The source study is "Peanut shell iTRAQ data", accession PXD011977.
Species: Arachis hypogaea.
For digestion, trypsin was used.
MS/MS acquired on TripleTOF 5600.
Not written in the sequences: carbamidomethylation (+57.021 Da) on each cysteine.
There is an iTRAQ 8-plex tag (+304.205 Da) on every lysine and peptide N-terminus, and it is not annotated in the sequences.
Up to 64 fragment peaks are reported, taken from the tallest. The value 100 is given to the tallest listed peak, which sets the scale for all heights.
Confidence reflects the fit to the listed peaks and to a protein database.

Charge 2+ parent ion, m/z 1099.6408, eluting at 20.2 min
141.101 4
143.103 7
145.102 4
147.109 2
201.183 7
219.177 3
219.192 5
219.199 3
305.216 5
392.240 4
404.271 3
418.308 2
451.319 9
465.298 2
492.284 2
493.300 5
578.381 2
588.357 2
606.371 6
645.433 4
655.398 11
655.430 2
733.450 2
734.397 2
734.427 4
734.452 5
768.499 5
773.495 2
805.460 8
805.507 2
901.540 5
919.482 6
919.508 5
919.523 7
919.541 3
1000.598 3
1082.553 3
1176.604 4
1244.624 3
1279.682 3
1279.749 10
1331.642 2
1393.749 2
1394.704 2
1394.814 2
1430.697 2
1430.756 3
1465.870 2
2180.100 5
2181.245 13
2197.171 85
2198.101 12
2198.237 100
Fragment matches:
- y_1 +K, 451.319
- y_3 +GF, 655.398
- y_4 +I, 768.499
- y_9, 1279.749
- y_10 +N, 1393.749
- b_1 +S, 392.240
- b_2 +T, 493.300
- b_3 +L, 606.371
- b_4 +Q, 734.427
- b_5 +A, 805.460
- b_6 +N, 919.508
- b_9 +PNN, 1244.624
- b_11 +SV, 1430.756
- b_3-H2O, 588.357
- a_2, 465.298
- a_3, 578.381
Peptide: STLQANPNNSVIGFK
Chance of being right: 0.99
PTMs: only the fixed ones | Formula: C83[13C]14H160N26[15N]2O29 | Monoisotopic mass: 2197.2316 Da | Precursor error: +16.1 ppm | Share of listed intensity explained: 20% | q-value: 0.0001